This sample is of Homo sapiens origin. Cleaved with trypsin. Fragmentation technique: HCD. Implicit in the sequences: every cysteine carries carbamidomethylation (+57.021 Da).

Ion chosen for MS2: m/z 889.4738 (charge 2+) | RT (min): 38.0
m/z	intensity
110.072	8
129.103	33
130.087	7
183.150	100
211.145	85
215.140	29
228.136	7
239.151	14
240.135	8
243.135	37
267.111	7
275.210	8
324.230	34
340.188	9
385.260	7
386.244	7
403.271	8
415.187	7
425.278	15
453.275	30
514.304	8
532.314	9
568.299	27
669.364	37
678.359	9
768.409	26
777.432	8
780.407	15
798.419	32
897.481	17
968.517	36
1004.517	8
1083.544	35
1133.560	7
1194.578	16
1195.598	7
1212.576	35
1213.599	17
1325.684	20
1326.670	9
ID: LEPIIEDAVEHEQKK
Match confidence: near certain, 99%
Mods: none
Error: +4.1 ppm
Backbone bonds with an ion: 12 of 14
Species: Homo sapiens
Observed mass: 1776.933 Da
Order taken from the database: L1-E2
Ion assignments: imm(H) 110.07 | y1-H2O 129.10 | y1-NH3 130.09 | PI-CO internal 183.15 | PI internal 211.15 | a2 215.14 | b2 243.14 | EH internal 267.11 | y2 275.21 | PII internal 324.23 | b3 340.19 | y3-H2O 385.26 | y3-NH3 386.24 | y3 403.27 | EDAV internal 415.19 | a4 425.28 | b4 453.28 | y4-H2O 514.30 | y4 532.31 | PIIED internal 568.30 | y5 669.36 | y13^2+ 768.41 | y6-H2O 780.41 | y6 798.42 | y7 897.48 | y8 968.52 | y9 1083.54 | y10-H2O 1194.58 | y10 1212.58 | y11 1325.68